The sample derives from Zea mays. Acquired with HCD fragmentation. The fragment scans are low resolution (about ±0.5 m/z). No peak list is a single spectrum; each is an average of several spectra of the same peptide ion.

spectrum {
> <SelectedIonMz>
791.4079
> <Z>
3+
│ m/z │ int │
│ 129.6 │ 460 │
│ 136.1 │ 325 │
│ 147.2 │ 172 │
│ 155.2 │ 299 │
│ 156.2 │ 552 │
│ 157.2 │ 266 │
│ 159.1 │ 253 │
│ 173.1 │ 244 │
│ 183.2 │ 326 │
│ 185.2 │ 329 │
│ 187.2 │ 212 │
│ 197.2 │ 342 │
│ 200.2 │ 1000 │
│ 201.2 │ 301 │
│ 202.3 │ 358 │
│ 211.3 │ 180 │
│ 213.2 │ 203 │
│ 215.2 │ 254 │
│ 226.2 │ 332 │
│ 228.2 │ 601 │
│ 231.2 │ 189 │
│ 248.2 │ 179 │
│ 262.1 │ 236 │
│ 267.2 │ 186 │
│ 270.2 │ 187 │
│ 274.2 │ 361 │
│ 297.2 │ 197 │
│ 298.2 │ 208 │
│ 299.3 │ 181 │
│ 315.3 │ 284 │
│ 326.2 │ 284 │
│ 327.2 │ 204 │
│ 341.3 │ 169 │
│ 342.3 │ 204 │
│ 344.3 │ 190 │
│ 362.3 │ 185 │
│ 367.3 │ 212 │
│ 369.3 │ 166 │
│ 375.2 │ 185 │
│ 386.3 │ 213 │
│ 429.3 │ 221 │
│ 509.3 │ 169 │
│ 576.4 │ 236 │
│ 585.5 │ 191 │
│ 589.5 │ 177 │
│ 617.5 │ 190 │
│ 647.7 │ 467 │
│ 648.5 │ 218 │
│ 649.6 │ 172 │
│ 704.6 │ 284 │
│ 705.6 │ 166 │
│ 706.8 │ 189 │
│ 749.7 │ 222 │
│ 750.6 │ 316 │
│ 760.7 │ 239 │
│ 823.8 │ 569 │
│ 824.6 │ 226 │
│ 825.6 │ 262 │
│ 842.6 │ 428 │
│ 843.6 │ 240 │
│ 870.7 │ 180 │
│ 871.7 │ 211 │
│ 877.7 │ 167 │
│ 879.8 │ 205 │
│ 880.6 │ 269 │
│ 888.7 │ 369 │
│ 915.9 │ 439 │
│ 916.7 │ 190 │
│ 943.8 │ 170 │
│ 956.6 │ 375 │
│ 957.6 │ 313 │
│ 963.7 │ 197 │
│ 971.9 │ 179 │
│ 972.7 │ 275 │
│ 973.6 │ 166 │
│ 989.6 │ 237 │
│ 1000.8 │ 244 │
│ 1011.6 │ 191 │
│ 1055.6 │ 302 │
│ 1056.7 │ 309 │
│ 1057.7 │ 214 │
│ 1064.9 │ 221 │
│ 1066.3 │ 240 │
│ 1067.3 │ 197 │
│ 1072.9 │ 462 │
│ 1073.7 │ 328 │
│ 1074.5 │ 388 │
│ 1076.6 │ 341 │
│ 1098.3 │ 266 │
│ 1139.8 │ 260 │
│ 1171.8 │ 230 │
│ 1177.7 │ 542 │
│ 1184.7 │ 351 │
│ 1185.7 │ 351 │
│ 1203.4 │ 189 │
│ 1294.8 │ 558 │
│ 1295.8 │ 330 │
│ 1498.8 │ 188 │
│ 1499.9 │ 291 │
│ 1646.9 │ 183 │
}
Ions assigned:
147.2,y1
200.2,a2
211.3,b2-NH3
228.2,b2
231.2,y2-NH3
248.2,y2
342.3,b3
429.3,b4
589.5,y5
750.6,y13++
823.8,y14++
825.6,y7-NH3
842.6,y7
843.6,y7 M+1
871.7,y15-H2O++
880.6,y15++
915.9,y16++
956.6,y8
972.7,y17++
989.6,b18-H2O++
1055.6,y9
1072.9,y19++
1184.7,y10
1499.9,y13
1646.9,y14
Possible identities:
1) NINSLALFSN[Deamidated]IEVNPRPDETK	medium
2) NINSLALFSNIEVN[Deamidated]PRPDETK	very low
The site of the modification is ambiguous.